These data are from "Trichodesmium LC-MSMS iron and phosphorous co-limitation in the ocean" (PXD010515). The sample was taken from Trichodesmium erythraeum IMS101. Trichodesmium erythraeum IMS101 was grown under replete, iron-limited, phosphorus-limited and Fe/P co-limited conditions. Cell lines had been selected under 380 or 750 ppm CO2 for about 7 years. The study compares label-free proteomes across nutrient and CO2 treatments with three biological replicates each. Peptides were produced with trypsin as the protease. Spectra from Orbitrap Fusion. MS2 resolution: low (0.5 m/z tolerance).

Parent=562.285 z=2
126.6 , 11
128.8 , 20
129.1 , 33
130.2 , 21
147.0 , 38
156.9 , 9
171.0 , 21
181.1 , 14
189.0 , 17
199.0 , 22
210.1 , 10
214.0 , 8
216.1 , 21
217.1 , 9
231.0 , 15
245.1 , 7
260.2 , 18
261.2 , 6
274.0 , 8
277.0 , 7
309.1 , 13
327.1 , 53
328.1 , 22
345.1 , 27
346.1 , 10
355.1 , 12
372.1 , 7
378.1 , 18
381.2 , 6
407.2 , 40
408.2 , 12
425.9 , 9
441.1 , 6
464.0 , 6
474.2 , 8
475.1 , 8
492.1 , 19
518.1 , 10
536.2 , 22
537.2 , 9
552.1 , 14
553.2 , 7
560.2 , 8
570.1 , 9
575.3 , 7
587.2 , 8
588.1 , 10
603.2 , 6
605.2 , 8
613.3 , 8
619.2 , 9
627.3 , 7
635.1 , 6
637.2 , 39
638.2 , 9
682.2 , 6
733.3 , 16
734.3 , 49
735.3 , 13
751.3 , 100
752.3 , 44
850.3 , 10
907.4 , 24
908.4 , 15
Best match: ESGVNTEFLK (0.99)
Theoretical neutral mass: 1122.5557 Da
Protein match: Acetolactate synthase small subunit (Tery_1850, Q114G8)
Taxon: Trichodesmium erythraeum
Residues the ladder does not order: E1-S2
Peak annotations:
126.6 , 11 <unknown>
128.8 , 20 <unknown>
129.1 , 33 <y1-H2O>
130.2 , 21 <unknown>
147.0 , 38 <y1>
156.9 , 9 <unknown>
171.0 , 21 <unknown>
181.1 , 14 <unknown>
189.0 , 17 <a2>
199.0 , 22 <b2-H2O>
210.1 , 10 <unknown>
214.0 , 8 <unknown>
216.1 , 21 <unknown>
217.1 , 9 <unknown>
231.0 , 15 <unknown>
245.1 , 7 <unknown>
260.2 , 18 <y2>
261.2 , 6 <unknown>
274.0 , 8 <b3>
277.0 , 7 <unknown>
309.1 , 13 <unknown>
327.1 , 53 <unknown>
328.1 , 22 <unknown>
345.1 , 27 <a4>
346.1 , 10 <unknown>
355.1 , 12 <b4-H2O>
372.1 , 7 <unknown>
378.1 , 18 <unknown>
381.2 , 6 <unknown>
407.2 , 40 <y3>
408.2 , 12 <y3 iso1>
425.9 , 9 <y7++>
441.1 , 6 <unknown>
464.0 , 6 <unknown>
474.2 , 8 <unknown>
475.1 , 8 <unknown>
492.1 , 19 <unknown>
518.1 , 10 <unknown>
536.2 , 22 <y4>
537.2 , 9 <y4 iso1>
552.1 , 14 <unknown>
553.2 , 7 <unknown>
560.2 , 8 <a6>
570.1 , 9 <b6-H2O>
575.3 , 7 <unknown>
587.2 , 8 <unknown>
588.1 , 10 <b6>
603.2 , 6 <unknown>
605.2 , 8 <unknown>
613.3 , 8 <unknown>
619.2 , 9 <unknown>
627.3 , 7 <unknown>
635.1 , 6 <unknown>
637.2 , 39 <y5>
638.2 , 9 <y5 iso1>
682.2 , 6 <unknown>
733.3 , 16 <unknown>
734.3 , 49 <unknown>
735.3 , 13 <unknown>
751.3 , 100 <y6>
752.3 , 44 <y6 iso1>
850.3 , 10 <y7>
907.4 , 24 <y8>
908.4 , 15 <y8 iso1>